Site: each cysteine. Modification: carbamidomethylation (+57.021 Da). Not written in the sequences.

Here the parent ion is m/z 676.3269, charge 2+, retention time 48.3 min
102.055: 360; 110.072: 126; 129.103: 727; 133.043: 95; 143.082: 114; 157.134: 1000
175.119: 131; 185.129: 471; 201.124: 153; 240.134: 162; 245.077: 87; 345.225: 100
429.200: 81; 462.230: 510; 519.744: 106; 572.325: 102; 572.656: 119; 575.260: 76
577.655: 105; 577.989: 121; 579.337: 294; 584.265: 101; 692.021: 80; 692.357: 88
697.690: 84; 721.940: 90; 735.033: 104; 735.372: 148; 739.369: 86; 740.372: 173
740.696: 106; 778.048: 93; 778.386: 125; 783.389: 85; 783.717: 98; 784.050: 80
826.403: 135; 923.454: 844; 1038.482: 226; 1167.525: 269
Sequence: AIEDPSCPHGIR, probability 0.99
Elemental formula: C56H90N18O19S; Calculated mass: 1350.6350 Da; Error: +3.1 ppm; Share of listed intensity explained: 63%; Backbone bonds with an ion: 8 of 11; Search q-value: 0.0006; Peptide ends: one end was not made by the enzyme; Residues whose order the peaks leave open: A1-I2, P8-H9, G10-I11
Identified fragments:
102.055: 360 Imm-E; 110.072: 126 Imm-H; 129.103: 727 ?; 133.043: 95 Imm-C(cam); 143.082: 114 ?; 157.134: 1000 a2
175.119: 131 y1; 185.129: 471 b2; 201.124: 153 ?; 240.134: 162 ?; 245.077: 87 int. ED; 345.225: 100 y3
429.200: 81 b4; 462.230: 510 y8^2+; 519.744: 106 y9^2+; 572.325: 102 ?; 572.656: 119 ?; 575.260: 76 y10-18^2+
577.655: 105 ?; 577.989: 121 ?; 579.337: 294 y5; 584.265: 101 y10^2+; 692.021: 80 ?; 692.357: 88 ?
697.690: 84 ?; 721.940: 90 ?; 735.033: 104 ?; 735.372: 148 ?; 739.369: 86 y6; 740.372: 173 ?
740.696: 106 ?; 778.048: 93 ?; 778.386: 125 ?; 783.389: 85 ?; 783.717: 98 ?; 784.050: 80 ?
826.403: 135 y7; 923.454: 844 y8; 1038.482: 226 y9; 1167.525: 269 y10

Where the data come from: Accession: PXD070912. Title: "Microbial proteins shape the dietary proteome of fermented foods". Metaproteomic survey of 17 fermented foods, each analysed in triplicate, to measure how much microbial protein contributes to the food proteome. This subset holds three tempeh runs. Experimental condition: material: tempeh; extract: SDS lysate, S-Trap tryptic peptides. Peptides were produced with trypsin as the protease. Precursors were fragmented using HCD; instrument: Orbitrap Exploris 480.